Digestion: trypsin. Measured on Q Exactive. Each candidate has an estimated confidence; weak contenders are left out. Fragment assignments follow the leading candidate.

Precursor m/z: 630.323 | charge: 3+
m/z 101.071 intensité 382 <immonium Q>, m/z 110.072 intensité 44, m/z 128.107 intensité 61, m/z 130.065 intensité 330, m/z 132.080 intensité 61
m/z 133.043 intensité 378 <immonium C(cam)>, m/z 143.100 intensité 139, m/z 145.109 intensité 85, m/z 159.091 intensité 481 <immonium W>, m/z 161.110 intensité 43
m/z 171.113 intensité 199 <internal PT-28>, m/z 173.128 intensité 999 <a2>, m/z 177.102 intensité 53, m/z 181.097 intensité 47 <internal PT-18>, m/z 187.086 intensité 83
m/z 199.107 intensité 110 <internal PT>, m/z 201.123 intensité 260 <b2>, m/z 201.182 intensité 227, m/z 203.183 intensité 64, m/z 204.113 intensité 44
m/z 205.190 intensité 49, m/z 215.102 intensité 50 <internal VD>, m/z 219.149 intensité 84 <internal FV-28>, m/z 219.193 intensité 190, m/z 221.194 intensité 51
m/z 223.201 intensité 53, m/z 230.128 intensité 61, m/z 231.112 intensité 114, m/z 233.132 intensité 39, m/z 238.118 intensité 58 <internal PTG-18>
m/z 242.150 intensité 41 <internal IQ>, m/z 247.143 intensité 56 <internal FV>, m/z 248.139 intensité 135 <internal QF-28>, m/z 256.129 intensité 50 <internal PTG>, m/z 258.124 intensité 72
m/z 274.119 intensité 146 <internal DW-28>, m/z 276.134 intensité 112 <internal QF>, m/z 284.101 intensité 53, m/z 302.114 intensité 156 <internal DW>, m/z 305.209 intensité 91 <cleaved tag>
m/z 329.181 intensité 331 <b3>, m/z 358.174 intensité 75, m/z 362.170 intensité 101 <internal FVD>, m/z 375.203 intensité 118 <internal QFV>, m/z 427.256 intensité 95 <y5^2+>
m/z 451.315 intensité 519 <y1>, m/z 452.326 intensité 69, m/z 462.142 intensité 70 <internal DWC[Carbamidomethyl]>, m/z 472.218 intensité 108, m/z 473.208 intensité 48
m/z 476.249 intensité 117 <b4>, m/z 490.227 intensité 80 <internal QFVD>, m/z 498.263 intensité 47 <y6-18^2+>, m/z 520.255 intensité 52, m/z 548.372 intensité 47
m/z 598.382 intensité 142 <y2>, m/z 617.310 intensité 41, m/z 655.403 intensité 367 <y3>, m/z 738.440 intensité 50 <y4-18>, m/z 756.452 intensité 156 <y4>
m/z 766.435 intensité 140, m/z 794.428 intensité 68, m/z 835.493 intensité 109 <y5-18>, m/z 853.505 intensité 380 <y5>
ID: SIQFVDWC[Carbamidomethyl]PTGFK[iTRAQ8plex]
ID confidence: 99%
PTMs: carbamidomethylation on C8 and an iTRAQ 8-plex tag on K13
Elemental formula: C81[13C]7H129N20[15N]O23S
Explained intensity: 72%
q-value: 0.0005
Precursor neutral mass: 1887.947 Da